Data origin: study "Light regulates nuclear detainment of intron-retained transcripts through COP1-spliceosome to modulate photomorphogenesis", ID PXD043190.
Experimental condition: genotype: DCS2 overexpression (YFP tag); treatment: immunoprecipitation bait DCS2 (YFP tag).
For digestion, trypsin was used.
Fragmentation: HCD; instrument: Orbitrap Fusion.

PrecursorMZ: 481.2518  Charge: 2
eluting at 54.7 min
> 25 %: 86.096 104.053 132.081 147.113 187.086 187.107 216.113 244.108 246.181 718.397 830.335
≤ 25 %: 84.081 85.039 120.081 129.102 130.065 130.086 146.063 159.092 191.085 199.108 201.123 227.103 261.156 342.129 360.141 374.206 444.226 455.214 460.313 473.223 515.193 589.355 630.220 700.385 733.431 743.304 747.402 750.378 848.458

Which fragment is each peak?
147.113 y1
246.181 y2
460.313 y4
589.355 y5
718.397 y6
244.108 b2
129.102 y1-H2O
130.086 y1-NH3
700.385 y6-H2O
444.226 y7-NH3^2
216.113 a2
342.129 int(EET-H2O)
360.141 int(EET)
473.223 int(EETI)
84.081 imm K-NH3
86.096 imm L/I
159.092 imm W

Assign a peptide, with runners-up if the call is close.
GWEETIVK
Confidence in the match: almost certain, 98%

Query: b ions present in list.
b2.

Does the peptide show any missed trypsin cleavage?
It has none.

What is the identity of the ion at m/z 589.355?
m/z: 589.355 | Ion: y5 | Description: the last 5 residues (ETIVK), charge 1+

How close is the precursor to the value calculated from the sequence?
The computed m/z is 481.2531; the error is therefore -2.7 ppm.